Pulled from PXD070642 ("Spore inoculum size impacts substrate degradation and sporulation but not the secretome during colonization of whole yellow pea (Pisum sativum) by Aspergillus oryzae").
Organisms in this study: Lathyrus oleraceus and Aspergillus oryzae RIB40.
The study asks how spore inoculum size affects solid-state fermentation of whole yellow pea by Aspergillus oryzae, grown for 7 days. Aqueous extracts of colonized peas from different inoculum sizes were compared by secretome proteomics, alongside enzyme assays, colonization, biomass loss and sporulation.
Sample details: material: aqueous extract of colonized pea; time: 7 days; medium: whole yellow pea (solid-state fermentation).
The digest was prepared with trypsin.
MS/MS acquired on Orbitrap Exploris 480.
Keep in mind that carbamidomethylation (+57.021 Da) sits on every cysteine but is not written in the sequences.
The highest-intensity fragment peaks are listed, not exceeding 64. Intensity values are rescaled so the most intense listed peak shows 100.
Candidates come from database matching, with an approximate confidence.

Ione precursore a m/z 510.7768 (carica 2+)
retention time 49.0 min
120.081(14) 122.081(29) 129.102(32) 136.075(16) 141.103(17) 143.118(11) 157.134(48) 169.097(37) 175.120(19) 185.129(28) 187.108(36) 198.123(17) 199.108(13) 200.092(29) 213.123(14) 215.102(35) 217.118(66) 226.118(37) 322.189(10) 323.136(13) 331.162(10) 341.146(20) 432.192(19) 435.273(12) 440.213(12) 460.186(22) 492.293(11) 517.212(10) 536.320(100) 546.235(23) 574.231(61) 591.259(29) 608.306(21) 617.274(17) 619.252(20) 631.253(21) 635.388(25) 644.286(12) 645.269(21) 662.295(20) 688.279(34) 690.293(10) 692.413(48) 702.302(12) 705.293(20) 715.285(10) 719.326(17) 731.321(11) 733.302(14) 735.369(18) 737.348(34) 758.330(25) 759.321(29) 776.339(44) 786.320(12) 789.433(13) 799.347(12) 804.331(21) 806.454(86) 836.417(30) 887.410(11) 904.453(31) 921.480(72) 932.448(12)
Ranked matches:
- VDNGVTLFR | 99%
Modifications: none
Calculated mass: 1019.5400 Da
Backbone bonds with an ion: 8 of 8
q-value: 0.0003
From protein: DNA, SC026 (AO090026000772, Q2UE39)
Location: 15-23
Stretches of unproven order: none
Ions assigned: [(120.081, "immonium F"), (175.120, "y1"), (187.108, "a2"), (215.102, "b2"), (322.189, "y2"), (435.273, "y3"), (536.320, "y4"), (635.388, "y5"), (692.413, "y6"), (789.433, "y7-NH3"), (806.454, "y7"), (904.453, "y8-NH3"), (921.480, "y8")]